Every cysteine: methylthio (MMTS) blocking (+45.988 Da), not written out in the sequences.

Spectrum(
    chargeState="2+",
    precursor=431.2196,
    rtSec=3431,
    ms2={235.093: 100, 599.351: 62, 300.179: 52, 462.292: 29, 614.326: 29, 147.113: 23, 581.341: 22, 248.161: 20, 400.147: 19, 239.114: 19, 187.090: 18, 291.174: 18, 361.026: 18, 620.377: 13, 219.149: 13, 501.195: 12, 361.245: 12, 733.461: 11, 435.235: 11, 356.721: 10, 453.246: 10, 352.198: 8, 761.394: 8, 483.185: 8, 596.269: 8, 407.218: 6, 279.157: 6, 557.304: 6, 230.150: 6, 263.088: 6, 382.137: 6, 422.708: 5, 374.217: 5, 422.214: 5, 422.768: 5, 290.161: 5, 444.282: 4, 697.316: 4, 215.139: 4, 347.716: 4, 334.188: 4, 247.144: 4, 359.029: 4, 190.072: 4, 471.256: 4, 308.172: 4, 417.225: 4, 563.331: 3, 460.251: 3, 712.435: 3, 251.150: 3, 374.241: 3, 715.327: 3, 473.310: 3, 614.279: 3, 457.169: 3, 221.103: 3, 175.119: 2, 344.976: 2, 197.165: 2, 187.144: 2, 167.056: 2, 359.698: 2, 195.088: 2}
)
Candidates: {"CIHTLTK": "99%"}
Modified residues: only the fixed ones
Calculated monoisotopic mass: 860.4248 Da
Mass error: -0.2 ppm
Share of listed intensity explained: 71%
Bonds covered: 6 of 6
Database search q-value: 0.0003
Neutral mass: 860.425 Da
Peptide ends: one end was not made by the enzyme
Peaks accounted for:
235.093	a2
599.351	y5
300.179	y5^2+
462.292	y4
147.113	y1
581.341	y5-18
248.161	y2
400.147	b3
239.114	int HT
291.174	y5-18^2+
501.195	b4
361.245	y3
356.721	y6^2+
453.246	int HTLT
352.198	int IHT
483.185	b4-18
596.269	b5-18
230.150	y2-18
263.088	b2
382.137	b3-18
422.708	parent-17^2+
422.214	parent-18^2+
444.282	y4-18
697.316	b6-18
215.139	int TL
347.716	y6-18^2+
334.188	int IHT-18
712.435	y6
251.150	int IH
715.327	b6
614.279	b5
221.103	int HT-18
187.144	int TL-28

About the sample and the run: Sample origin: Mus musculus. Conditions of this sample: strain: TSGFP trophoblast stem cell line; material: trophoblast stem cells; genotype: Tbl1x-3xFlag overexpression; treatment: PD0325901; dose: 3 µM; extract: anti-FLAG co-immunoprecipitation of nuclear extract, on-bead digest; method: Orbitrap Fusion Lumos. enzyme=trypsin. Fragmentation type: HCD.